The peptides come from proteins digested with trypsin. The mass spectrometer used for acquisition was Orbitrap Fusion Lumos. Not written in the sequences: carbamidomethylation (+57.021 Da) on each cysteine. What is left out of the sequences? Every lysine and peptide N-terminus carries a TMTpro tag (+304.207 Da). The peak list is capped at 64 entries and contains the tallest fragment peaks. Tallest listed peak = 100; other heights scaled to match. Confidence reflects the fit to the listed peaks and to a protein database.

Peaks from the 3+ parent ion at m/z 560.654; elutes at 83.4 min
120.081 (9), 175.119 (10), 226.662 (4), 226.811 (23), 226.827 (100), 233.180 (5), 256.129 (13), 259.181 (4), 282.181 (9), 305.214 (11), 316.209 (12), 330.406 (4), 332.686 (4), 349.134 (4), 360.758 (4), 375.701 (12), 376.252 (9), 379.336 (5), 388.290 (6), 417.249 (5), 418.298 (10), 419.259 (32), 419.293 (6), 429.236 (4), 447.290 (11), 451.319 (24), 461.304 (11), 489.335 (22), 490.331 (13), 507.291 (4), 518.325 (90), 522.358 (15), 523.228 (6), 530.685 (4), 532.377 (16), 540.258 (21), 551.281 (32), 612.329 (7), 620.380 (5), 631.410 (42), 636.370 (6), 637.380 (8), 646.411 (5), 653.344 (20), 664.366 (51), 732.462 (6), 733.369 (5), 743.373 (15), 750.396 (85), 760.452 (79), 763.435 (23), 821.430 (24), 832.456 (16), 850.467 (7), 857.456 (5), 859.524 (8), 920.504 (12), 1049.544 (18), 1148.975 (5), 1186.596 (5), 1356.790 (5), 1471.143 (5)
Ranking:
1. NVIEVAPLAYMR (confidence 0.99)
Calculated monoisotopic mass: 1678.9401 Da
Explained intensity: 49%
Cleavages seen: 9 of 11
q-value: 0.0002
Assignments: y1 = 175.12 | int APL = 282.18 | whole tag = 305.21 | y6^2 = 375.70 | b1 = 419.26 | a2 = 490.33 | b2 = 518.33 | y4-NH3 = 523.23 | y4 = 540.26 | b3 = 631.41 | y5 = 653.34 | a4 = 732.46 | y6-NH3 = 733.37 | y6 = 750.40 | b4 = 760.45 | y7 = 821.43 | b5 = 859.52 | y8 = 920.50 | y9 = 1049.54 | b10-H2O = 1356.79